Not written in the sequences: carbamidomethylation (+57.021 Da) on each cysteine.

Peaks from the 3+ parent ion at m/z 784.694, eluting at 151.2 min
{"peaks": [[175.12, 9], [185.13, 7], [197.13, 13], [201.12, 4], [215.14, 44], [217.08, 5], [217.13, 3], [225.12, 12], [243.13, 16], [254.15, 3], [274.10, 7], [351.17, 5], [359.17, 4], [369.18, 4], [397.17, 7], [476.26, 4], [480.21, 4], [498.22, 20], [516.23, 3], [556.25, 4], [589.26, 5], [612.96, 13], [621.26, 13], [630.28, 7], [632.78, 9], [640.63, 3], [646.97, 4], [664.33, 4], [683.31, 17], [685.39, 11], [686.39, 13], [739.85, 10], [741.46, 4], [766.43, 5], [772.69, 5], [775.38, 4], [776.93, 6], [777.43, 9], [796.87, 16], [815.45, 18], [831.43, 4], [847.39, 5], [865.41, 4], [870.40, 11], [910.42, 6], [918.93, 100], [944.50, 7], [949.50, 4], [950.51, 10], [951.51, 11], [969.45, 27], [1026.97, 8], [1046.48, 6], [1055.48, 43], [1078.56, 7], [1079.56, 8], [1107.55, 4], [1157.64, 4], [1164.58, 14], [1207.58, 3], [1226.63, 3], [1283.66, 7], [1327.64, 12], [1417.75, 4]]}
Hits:
1. ELGDTPFNITSP[+15.9949]RYDEYYR, 70%
Peak assignments:
918.93 → y14++
215.14 → a2+
1055.48 → y17++
969.45 → y15++
498.22 → b5-H2O+
683.31 → y10++
243.13 → b2+
796.87 → y12++
225.12 → b2-H2O+
870.40 → y13++
739.85 → y11++
175.12 → y1+
632.78 → y9++
1026.97 → y16++
397.17 → b4-H2O+
274.10 → GDT internal
630.28 → y4+
910.42 → y14-NH3++
1046.48 → y7-H2O+
217.08 → DT internal
359.17 → PFN internal
516.23 → b5+

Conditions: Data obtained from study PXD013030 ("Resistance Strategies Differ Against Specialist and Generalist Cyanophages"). Conditions of this sample: organism: Synechococcus; treatment: cyanophage infection. Enzyme used for proteolysis: trypsin. These are HCD spectra acquired on Q Exactive.